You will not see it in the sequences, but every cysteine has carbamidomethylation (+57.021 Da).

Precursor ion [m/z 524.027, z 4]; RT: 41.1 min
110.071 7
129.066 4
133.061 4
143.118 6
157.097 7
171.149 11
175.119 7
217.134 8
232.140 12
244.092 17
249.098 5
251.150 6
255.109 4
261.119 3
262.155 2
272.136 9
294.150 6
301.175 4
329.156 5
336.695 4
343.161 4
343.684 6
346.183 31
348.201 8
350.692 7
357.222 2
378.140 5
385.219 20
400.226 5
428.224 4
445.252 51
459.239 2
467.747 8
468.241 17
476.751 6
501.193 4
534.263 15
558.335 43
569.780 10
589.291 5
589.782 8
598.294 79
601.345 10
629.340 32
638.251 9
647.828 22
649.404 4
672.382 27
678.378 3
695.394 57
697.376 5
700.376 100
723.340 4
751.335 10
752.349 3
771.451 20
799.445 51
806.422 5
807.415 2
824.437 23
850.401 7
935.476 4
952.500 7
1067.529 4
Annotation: b6 700.376 | y11++ 598.294 | y6 695.394 | y4 445.252 | b7 799.445 | y5 558.335 | b5 629.340 | y3 346.183 | a6 672.382 | y7 824.437 | y12++ 647.828 | b3 385.219 | a7 771.451 | y8-NH3++ 468.241 | internal DQ 244.092 | y9++ 534.263 | y2 232.140 | a5 601.345 | y10++ 569.780 | b2 272.136 | y6++ 348.201 | y11-NH3++ 589.782 | y8-H2O++ 467.747 | y1 175.119 | b6++ 350.692 | immonium H 110.071 | internal VG 157.097 | y8 952.500 | internal HL 251.150 | y8++ 476.751 | b7++ 400.226 | y11-H2O++ 589.291 | y15++ 806.422 | y3-NH3 329.156 | y8-NH3 935.476 | b2-NH3 255.109 | internal GA 129.066 | internal VGAD 343.161 | y9 1067.529 | y4-NH3 428.224 | y7-NH3 807.415 | a3 357.222
Proposed peptides:
  DRIPFAVVGADQEHLVNGR | 99%
Mods: none | Intensity explained: 87% | Bond coverage: 17 of 18 | Protein match: Septin-12 (SEPTIN12, Q8IYM1) | Location: 243-261 | Organism: Homo sapiens | Residues whose order the peaks leave open: D1-R2

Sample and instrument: Organism of origin: Homo sapiens. Protein digestion was performed with trypsin. The peptide ions were fragmented by HCD.